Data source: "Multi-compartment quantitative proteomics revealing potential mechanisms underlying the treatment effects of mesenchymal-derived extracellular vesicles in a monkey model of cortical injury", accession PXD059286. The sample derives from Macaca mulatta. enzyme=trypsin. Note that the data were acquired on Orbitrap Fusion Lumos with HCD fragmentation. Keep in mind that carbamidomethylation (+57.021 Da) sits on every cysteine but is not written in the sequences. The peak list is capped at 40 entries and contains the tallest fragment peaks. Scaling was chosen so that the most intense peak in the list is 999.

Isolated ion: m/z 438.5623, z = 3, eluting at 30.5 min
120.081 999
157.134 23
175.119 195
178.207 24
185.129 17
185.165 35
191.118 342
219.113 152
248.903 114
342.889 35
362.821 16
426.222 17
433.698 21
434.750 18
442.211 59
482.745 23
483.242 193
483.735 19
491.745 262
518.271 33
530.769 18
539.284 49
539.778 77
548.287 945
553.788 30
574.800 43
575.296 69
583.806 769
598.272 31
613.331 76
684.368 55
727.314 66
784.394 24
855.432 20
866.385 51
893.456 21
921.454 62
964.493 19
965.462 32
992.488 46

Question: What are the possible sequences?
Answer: FALVREDGGGHR, confident

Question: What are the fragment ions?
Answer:
120.081 → immonium F
157.134 → int(AL-CO)
175.119 → y1
185.129 → int(AL)
191.118 → a2
219.113 → b2
426.222 → y4
433.698 → y8-NH3++
442.211 → y8++
482.745 → y9-H2O++
483.242 → y5
491.745 → y9++
539.284 → y10-H2O++
539.778 → y10-NH3++
548.287 → y10++
574.800 → y11-H2O++
575.296 → y11-NH3++
583.806 → y11++
598.272 → y6
727.314 → y7
866.385 → y8-NH3
965.462 → y9-NH3

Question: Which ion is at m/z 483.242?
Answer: The identity of the m/z 483.242 peak is y5: the last 5 residues (GGGHR), charge 1+.

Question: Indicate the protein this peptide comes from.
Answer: Alpha-1-B glycoprotein (A1BG, F7FJQ0), residues 387 to 398; number of other genes with the same peptide: 1.

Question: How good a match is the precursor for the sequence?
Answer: With a calculated m/z of 438.5618, the error comes to +1.1 ppm.

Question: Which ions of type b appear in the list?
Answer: b2.